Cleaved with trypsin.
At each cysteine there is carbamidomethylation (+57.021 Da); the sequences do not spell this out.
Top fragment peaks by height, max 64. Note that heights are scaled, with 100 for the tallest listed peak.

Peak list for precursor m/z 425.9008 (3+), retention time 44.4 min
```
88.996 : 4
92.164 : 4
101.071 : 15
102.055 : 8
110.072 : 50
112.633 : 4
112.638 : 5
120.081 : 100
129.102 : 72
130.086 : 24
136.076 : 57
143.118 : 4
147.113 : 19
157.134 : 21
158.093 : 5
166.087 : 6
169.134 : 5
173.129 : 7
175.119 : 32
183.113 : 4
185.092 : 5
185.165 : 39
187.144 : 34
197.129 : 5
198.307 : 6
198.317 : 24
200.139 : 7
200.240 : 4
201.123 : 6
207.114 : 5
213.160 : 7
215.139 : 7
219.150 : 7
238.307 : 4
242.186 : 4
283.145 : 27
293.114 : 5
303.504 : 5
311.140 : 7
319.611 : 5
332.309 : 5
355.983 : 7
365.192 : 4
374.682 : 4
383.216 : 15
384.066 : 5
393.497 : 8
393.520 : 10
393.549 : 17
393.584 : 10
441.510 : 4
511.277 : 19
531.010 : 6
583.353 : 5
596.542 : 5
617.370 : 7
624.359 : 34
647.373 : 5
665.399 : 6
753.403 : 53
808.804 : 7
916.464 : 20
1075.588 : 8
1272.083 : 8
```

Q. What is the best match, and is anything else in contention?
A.
#1 IVFYELQAHR - very high

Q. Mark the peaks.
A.
ion	m/z
immonium Q	101.071
immonium E	102.055
immonium H	110.072
immonium F	120.081
immonium Y	136.076
y1-NH3	158.093
y1	175.119
a2	185.165
b2	213.160
int FY-CO	283.145
int YE	293.114
int FY	311.140
y3	383.216
y4	511.277
y5	624.359
y6	753.403
y7	916.464

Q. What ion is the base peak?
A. The signal at m/z 120.081 is annotated immonium F: the immonium ion of phenylalanine.

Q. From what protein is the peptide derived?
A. leucine--tRNA ligase (A0A3Q0KU92), residues 837 to 846; number of other genes with the same peptide: 1.

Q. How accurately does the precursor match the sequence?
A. The theoretical value, m/z 425.8997, yields a relative error of +2.7 ppm.

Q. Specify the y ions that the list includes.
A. y1, y3, y4, y5, y6 and y7.